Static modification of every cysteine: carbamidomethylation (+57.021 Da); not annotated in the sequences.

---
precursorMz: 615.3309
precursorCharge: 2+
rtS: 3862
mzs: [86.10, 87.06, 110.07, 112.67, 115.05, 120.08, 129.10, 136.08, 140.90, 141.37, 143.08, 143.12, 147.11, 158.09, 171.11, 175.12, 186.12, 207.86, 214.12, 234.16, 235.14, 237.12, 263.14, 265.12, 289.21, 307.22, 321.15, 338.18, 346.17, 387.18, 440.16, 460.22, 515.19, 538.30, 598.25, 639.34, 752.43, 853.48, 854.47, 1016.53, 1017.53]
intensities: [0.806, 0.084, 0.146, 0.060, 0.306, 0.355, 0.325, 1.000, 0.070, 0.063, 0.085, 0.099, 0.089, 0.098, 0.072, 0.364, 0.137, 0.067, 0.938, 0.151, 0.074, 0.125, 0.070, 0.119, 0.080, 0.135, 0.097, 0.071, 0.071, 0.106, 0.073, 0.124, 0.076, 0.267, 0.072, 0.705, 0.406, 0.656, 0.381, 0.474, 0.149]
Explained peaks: 86.10 -> immonium L/I; 87.06 -> a1; 115.05 -> b1; 136.08 -> immonium Y; 158.09 -> y1-NH3; 175.12 -> y1; 186.12 -> a2; 214.12 -> b2; 237.12 -> internal-YT-CO; 265.12 -> internal-YT; 321.15 -> y2-NH3; 338.18 -> y2; 460.22 -> b4-H2O; 538.30 -> y4; 639.34 -> y5; 752.43 -> y6; 853.48 -> y7; 1016.53 -> y8
First choice: (+43.01)-AVYTLTSLYR
Assignment confidence: almost certain, 99%
Modified residues: carbamylation on the N-terminus; Elemental formula: C56H88N14O17; Calculated mass: 1228.6452 Da; Share of listed intensity explained: 70%; Cleavages seen: 8 of 9; Taxon: Homo sapiens; Observed mass: 1228.647 Da; Stretches of unproven order: S7-L8

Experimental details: The sample was obtained from Homo sapiens. Recorded for this sample: material: lung tissue; clinical group: adjacent non-tumor lung; method: label-free LC-MS/MS, Q Exactive, basic reversed-phase fractionation; fraction: bRPLC fraction 01. Proteolysis: trypsin. The peptide ions were fragmented by HCD.